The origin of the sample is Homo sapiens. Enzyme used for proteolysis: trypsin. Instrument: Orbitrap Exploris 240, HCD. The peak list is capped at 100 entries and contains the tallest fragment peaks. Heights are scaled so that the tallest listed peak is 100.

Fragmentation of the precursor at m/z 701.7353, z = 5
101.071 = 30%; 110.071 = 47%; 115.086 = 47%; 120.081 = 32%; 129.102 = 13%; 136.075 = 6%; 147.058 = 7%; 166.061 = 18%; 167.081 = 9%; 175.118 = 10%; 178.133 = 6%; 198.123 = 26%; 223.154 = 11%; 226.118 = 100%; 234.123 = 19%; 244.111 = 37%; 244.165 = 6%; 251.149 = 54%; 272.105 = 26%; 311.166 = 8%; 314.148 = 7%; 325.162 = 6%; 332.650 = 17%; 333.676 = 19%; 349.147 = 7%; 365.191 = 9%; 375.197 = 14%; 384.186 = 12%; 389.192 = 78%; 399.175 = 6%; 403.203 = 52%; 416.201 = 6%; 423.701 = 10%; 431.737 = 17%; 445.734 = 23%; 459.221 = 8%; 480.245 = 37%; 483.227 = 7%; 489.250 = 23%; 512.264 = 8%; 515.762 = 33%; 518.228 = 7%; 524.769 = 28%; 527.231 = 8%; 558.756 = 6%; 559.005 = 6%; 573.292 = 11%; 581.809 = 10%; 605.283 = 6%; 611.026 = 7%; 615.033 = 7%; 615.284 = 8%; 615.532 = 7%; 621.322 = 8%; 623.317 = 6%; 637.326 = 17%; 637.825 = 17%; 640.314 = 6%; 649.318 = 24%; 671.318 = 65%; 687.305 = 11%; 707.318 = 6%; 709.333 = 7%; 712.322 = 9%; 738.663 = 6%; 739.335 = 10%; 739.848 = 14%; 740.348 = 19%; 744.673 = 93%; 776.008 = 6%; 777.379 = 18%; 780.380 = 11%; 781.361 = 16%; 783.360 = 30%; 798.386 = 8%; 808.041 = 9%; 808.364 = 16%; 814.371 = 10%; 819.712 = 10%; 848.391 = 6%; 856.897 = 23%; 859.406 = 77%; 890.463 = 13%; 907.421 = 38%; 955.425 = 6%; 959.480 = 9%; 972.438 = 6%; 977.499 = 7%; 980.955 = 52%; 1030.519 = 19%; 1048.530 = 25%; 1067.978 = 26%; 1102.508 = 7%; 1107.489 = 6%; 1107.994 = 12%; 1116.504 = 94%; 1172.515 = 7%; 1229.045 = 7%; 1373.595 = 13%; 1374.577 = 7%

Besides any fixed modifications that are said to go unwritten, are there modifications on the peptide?
Affirmative: propionamide on C13.

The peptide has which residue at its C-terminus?
It is arginine (R).

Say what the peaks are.
| m/z | ion |
|---|---|
| 226.118 | internal PQ |
| 1116.504 | y18^2 |
| 744.673 | y18^3 |
| 389.192 | b6^2 |
| 859.406 | y7 |
| 671.318 | y11^2 |
| 251.149 | b2 |
| 980.955 | y16^2 |
| 403.203 | y3 |
| 110.071 | H immonium |
| 907.421 | y15^2 |
| 244.111 | internal PC(+71.04)-CO |
| 480.245 | b8-H2O^2 |
| 515.762 | b9-H2O^2 |
| 120.081 | F immonium |
| 101.071 | Q immonium |
| 783.360 | y13^2 |
| 524.769 | b9^2 |
| 1067.978 | y17^2 |
| 198.123 | internal PQ-CO |
| 272.105 | internal PC(+71.04) |
| 1048.530 | b9 |
| 649.318 | b5 |
| 856.897 | y14^2 |
| 489.250 | b8^2 |
| 445.734 | b7^2 |
| 740.348 | y12^2 M+1 |
| 1030.519 | b9-H2O |
| 777.379 | b6 |
| 637.825 | b11^2 M+1 |
| 637.326 | b11^2 |
| 739.848 | y12^2 |
| 890.463 | b7 |
| 384.186 | internal SAPQ |
| 1107.994 | y18-NH3^2 |
| 223.154 | a2 |
| 573.292 | b10^2 |
| 819.712 | y20^3 |
| 175.118 | y1 |
| 712.322 | y17^3 |
| 959.480 | b8-H2O |
| 365.191 | b3 |
| 527.231 | internal NFHQ |
| 512.264 | b4 |
| 621.322 | a5 |
| 977.499 | b8 |
| 518.228 | y4 |
| 483.227 | internal PNRD |
| 972.438 | y16-NH3^2 |
| 1107.489 | y18-H2O^2 |
| 605.283 | y15^3 |
| 848.391 | y14-NH3^2 |
| 399.175 | internal HNF |
| 325.162 | b5^2 |

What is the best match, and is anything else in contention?
LHNFHQLSAPQPC(+71.04)FTFSHPNRDPMIDNNR, probability 0.90

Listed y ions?
y1, y3, y4, y7, y11, y12, y13, y14, y15, y16, y17, y18 and y20.

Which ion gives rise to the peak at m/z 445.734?
At m/z 445.734: b7^2, corresponding to the first 7 residues (LHNFHQL), charge 2+.

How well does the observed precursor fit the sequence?
theoretical_mz=701.7346; error=+1.1 ppm.